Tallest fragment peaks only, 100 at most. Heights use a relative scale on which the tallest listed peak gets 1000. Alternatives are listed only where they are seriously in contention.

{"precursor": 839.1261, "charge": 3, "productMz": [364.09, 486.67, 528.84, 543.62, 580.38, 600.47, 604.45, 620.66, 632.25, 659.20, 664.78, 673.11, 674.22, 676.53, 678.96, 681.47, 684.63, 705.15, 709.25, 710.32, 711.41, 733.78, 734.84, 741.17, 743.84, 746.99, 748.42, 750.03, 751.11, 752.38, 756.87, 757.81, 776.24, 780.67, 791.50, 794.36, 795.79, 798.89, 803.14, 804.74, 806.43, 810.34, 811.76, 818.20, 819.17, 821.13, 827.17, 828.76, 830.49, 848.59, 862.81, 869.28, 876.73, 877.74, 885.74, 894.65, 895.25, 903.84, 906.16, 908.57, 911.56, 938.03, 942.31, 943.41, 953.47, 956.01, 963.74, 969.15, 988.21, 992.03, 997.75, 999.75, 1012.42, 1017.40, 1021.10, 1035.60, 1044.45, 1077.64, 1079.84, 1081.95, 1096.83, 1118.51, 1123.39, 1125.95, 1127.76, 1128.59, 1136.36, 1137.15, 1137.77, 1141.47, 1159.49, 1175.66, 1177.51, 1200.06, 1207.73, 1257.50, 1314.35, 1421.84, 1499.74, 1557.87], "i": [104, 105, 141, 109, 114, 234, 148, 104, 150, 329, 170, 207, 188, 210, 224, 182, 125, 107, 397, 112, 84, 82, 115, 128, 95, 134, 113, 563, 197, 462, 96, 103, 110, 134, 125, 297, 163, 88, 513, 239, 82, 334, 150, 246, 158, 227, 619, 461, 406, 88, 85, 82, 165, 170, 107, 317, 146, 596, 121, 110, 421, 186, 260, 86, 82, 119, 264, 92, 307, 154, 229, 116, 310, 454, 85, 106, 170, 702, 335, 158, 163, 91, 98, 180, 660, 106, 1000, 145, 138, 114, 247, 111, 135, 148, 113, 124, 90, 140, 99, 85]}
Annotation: 709.25 -> y7, 810.34 -> y8 +T, 911.56 -> y9 +T, 1012.42 -> y10 +T, 1159.49 -> y11 +F, 580.38 -> y11^2, 750.03 -> y14^2 +PEL, 1123.39 -> y22^2, 818.20 -> b8, 1017.40 -> b10 +QA, 678.96 -> b13^2 +PEL, 752.38 -> b14^2 +F, 803.14 -> b15^2 +T, 903.84 -> b17^2 +TT, 988.21 -> b19^2 +PA, 1044.45 -> b20^2 +L, 1079.84 -> b21^2 +A, 1136.36 -> b22^2 +I, 1141.47 -> y11-H2O, 659.20 -> b6-NH3, 710.32 -> y7 13C, 819.17 -> b8 13C
First choice: IRGYADAAQAPELFTTTPALAIPK
Match probability: 0.99
PTMs: none | Chemical formula: C115H183N29O34 | Monoisotopic mass: 2514.3482 Da | Intensity explained: 36% | Bonds covered: 12 of 23 | Source protein: Acetoacetyl-coenzyme A thiolase (Os01g0110400, A0A0P0UXB0) | Position in protein: 289-312 | Protein's organism: Oryza sativa | Measured neutral mass: 2514.356 Da | Residues whose order the peaks leave open: I1-R2, G3-A8, Q9-A10, P11-L13, P18-A19, P23-K24

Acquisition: The specimen is from Oryza sativa. Sample conditions: material: undifferentiated cultured cells; extract: tryptic digest; fraction: IEF fraction 4. Enzymatic digestion was performed using trypsin. The data come from LTQ Orbitrap. MS2 resolution: low (0.5 m/z tolerance).